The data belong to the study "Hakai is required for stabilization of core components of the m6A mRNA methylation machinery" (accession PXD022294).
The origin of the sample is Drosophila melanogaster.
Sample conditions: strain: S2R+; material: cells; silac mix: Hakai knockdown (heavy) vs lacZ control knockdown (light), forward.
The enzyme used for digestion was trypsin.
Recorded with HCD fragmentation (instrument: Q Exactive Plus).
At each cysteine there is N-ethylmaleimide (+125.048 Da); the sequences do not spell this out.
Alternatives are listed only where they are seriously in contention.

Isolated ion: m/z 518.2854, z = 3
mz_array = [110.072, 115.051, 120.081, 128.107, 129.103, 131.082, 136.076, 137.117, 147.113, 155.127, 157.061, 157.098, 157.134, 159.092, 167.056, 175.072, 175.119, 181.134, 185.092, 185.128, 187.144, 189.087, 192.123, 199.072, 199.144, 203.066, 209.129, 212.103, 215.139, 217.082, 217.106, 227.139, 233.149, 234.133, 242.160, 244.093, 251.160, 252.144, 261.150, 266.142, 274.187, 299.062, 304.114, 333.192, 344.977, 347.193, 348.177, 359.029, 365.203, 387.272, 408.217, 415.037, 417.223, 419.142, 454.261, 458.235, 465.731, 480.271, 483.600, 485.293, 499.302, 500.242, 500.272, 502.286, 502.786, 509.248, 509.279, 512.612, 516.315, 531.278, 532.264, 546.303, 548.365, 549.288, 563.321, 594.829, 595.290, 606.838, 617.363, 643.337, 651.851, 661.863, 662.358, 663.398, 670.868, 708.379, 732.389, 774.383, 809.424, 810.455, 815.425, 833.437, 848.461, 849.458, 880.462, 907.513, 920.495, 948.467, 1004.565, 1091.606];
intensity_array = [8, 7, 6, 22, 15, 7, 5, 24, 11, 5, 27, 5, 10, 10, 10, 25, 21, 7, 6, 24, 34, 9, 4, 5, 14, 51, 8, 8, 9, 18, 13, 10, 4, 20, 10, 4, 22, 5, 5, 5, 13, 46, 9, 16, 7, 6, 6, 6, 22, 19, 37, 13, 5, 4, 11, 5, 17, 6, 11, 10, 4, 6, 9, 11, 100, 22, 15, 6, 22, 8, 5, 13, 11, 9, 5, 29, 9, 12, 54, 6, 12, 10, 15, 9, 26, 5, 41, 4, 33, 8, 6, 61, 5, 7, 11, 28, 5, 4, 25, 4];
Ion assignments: 185.13 is y1 | 548.37 is y4 | 663.40 is y5 | 810.46 is y6 | 907.51 is y7 | 454.26 is y7++ | 1004.57 is y8 | 502.79 is y8++ | 1091.61 is y9 | 546.30 is y9++ | 594.83 is y10++ | 651.85 is y11++ | 480.27 is y12+++ | 251.16 is b2 | 365.20 is b3 | 549.29 is b5 | 643.34 is y11-NH3++ | 233.15 is b2-H2O | 234.13 is b2-NH3 | 347.19 is b3-H2O | 348.18 is b3-NH3 | 531.28 is b5-H2O | 532.26 is b5-NH3 | 266.14 is b5-H2O++ | 512.61 is prec-NH3+++ | 120.08 is immonium F
Best hit: NK(+8.01)NPSPPFDQVK(+8.01)R(+10.01) (confidence 99%)
Calculated monoisotopic mass: 1551.8368 Da; Mass error: -1.6 ppm; Share of listed intensity explained: 28%; Bonds covered: 10 of 12; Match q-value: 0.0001; From protein: Importin subunit alpha (Pen, P52295); Residues: 228-240; Protein's organism: Drosophila melanogaster; Precursor neutral mass: 1551.834 Da; Order not fixed by the main ion series: Q10-K12